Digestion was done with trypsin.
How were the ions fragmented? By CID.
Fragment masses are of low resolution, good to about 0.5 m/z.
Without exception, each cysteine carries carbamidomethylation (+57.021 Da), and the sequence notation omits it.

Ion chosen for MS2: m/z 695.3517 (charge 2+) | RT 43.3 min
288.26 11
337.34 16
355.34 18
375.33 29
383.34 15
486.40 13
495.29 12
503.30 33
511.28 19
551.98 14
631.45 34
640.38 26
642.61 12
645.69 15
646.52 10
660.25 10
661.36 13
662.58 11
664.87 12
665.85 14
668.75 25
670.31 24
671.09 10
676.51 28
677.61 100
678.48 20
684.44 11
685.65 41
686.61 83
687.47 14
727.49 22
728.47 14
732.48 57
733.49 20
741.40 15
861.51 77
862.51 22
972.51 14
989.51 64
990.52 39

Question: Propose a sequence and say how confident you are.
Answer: EGTIQETQQSLR
Assignment confidence: confident, 99%
Also possible: none in contention

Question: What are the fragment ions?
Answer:
375.33 y3 +SLR
503.30 y4 +Q
631.45 y5 +Q
732.48 y6 +T
861.51 y7 +E
989.51 y8 +Q
495.29 y8 2+
551.98 y9 2+ +I
972.51 y8-NH3
383.34 b4-H2O
511.28 b5-H2O
640.38 b6-H2O
741.40 b7-H2O
288.26 y2 or b3
486.40 y4-NH3 or y8-H2O 2+
686.61 parent-H2O 2+
733.49 y6 isotope
862.51 y7 isotope
990.52 y8 isotope

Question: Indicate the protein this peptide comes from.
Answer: Small ribosomal subunit protein mS31 (A0A8W8JDX6), residues 1074 to 1085.

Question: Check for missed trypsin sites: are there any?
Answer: No, none.

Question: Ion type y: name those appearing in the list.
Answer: y3, y4, y5, y6, y7, y8 and y9.

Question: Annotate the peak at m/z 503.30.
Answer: m/z 503.30 corresponds to y4, i.e. the last 4 residues (QSLR), charge 1+.